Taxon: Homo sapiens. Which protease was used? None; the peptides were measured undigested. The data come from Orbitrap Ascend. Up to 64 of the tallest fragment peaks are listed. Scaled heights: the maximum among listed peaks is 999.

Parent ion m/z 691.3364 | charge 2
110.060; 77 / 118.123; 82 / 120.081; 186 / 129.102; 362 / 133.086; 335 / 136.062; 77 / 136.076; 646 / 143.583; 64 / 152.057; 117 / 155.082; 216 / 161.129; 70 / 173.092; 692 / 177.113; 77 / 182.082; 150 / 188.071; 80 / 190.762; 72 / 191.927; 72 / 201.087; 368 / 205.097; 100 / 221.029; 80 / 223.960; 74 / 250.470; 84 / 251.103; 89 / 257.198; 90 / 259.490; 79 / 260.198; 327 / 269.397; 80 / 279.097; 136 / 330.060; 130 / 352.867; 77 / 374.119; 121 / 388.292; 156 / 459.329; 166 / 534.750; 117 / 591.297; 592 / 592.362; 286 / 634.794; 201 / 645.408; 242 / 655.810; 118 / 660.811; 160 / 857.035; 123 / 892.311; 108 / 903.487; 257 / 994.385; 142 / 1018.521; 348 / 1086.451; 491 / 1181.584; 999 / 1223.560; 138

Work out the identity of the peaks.
136.076 imm Y, 173.092 a2, 201.087 b2, 251.103 int. YD-CO, 257.198 int. KK, 260.198 y2, 279.097 int. YD, 374.119 int. DEE, 388.292 y3, 459.329 y4, 591.297 y9++, 645.408 y5, 903.487 y7, 994.385 b8, 1018.521 y8, 1181.584 y9

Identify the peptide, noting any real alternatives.
AEYDEEWAKKI
P(correct): 0.99

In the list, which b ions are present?
b2 and b8.